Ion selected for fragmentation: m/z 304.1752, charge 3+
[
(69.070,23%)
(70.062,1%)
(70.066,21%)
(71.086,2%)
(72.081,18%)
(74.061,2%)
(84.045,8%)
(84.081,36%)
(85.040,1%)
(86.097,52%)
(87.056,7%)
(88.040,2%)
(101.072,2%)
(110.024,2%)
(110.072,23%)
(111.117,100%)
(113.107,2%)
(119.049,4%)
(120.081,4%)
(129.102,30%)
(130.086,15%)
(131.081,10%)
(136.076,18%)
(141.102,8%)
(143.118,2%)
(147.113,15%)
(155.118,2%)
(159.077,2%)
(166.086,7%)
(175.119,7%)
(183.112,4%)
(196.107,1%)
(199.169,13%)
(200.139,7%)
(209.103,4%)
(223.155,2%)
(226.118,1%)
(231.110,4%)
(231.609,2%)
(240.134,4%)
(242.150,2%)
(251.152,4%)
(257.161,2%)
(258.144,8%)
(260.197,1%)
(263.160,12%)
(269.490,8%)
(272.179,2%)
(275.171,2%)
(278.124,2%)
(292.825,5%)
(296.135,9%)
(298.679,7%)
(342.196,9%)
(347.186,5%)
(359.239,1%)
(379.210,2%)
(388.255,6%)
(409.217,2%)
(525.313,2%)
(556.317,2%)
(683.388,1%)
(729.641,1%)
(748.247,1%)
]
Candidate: NLSAHIQK
Probability: 0.99
Also possible: nothing close
Modifications: none | Molecular formula: C39H67N13O12 | Precursor error: +0.6 ppm | Share of listed intensity explained: 46% | Protein: PTPRD (MEDL_25701, A0A8S3RSY4) | Protein positions: 1428-1435 | Organism: Mytilus edulis | Measured neutral mass: 909.504 Da | Residues whose order the peaks leave open: N1-L2
Annotation: y1 = 147.113 | y1(2+) = 74.061 | y2 = 275.171 | y3 = 388.255 | y4 = 525.313 | y4(2+) = 263.160 | y5(2+) = 298.679 | y6 = 683.388 | y6(2+) = 342.196 | y1-18 = 129.102 | y1-17 = 130.086 | y2-18 = 257.161 | y2-17 = 258.144 | a1 = 87.056 | a2 = 200.139 | internal-SAH-18 = 278.124 | internal-SAH = 296.135 | internal-HIQ = 379.210 | internal-LSAH = 409.217 | imm. Q-17 = 84.045 | imm. K-17 = 84.081 | imm. L/I = 86.097 | imm. Q = 101.072 | imm. H = 110.072

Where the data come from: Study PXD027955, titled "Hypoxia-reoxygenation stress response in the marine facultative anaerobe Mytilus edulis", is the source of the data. Derived from Mytilus edulis. Experimental condition: material: digestive gland mitochondria; extract: phosphoprotein enrichment; treatment: normoxic control. Digested with trypsin. The measurements were made on Q Exactive.